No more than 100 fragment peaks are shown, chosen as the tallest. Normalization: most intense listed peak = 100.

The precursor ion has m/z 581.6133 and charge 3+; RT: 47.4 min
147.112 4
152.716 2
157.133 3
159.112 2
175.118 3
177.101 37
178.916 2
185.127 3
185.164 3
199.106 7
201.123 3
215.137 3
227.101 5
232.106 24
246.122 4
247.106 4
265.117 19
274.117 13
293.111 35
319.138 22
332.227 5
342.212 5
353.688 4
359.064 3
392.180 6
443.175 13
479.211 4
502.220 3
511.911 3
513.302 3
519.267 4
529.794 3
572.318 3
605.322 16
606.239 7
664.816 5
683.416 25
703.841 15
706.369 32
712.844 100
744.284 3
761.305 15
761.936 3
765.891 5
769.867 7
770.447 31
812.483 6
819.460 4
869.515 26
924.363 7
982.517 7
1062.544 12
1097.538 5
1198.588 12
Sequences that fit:
  [+57.0215]-FNPETDYLTGTDGKK [0.85]
Modified residues: carbamidomethylation on the N-terminus; Molecular formula: C76H115N19O28; Error: +1.2 ppm; Explained intensity: 56%; Bonds covered: 10 of 14; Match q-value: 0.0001; Protein: Aconitate hydratase, mitochondrial (ACO2, Q99798); Taxon: Homo sapiens; Order not fixed by the main ion series: P3-E4, G10-D12, G13-K14
Peaks accounted for:
147.112 y1
177.101 a1
199.106 PE-CO internal
215.137 LT internal
227.101 PE internal
319.138 b2
332.227 y3
353.688 y7++
392.180 DYL internal
443.175 PETD internal
605.322 y6
606.239 PETDY internal
703.841 y13-H2O++
706.369 y7
712.844 y13++
744.284 b6-NH3
761.305 b6
769.867 y14++
819.460 y8
924.363 b7
982.517 y9
1097.538 y10
1198.588 y11

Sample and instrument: The sample is from Homo sapiens. Protein cleavage by trypsin. Recorded with HCD fragmentation (instrument: Orbitrap Fusion Lumos).